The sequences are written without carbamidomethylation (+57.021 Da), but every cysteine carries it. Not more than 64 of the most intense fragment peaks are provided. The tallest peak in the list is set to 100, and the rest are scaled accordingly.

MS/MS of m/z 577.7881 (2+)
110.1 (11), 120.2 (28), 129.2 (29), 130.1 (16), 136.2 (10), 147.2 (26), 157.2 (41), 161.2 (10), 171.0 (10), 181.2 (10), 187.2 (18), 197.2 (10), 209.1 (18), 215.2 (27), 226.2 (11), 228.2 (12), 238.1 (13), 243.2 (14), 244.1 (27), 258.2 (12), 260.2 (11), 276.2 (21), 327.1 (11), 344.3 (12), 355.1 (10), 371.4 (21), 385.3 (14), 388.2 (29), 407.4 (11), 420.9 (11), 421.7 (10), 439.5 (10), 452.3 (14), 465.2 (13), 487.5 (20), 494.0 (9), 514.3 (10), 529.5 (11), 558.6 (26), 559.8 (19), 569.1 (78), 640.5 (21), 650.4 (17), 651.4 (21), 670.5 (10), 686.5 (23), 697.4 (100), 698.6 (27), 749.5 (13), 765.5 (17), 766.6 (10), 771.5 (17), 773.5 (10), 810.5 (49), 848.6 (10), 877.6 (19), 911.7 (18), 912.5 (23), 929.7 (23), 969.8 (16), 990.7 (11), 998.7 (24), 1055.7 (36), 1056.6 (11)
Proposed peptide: VGSTLGSNYEK (confident)
Formula: C49H79N13O19
Precursor error: +0.1 ppm
Cleavages seen: 9 of 10
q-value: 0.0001
Protein: Amino acid ABC transporter, periplasmic amino acid-binding protein (DR_0564, Q9RWV1)
Organism: Deinococcus radiodurans
Order not shown by the fragments: S7-N8
Ion assignments: [(697.4, "y6"), (569.1, "prec-18^2"), (810.5, "y7"), (157.2, "b2"), (1055.7, "y10"), (129.2, "a2 or y1-18"), (698.6, "y6+i"), (244.1, "b3"), (147.2, "y1"), (998.7, "y9"), (276.2, "y2"), (640.5, "y5"), (911.7, "y8"), (1056.6, "y10+i"), (226.2, "b3-18"), (136.2, "imm. Y"), (439.5, "y3")]

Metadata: The digest was prepared with trypsin. Fragmentation mode: HCD. Fragment masses are of low resolution, good to about 0.5 m/z.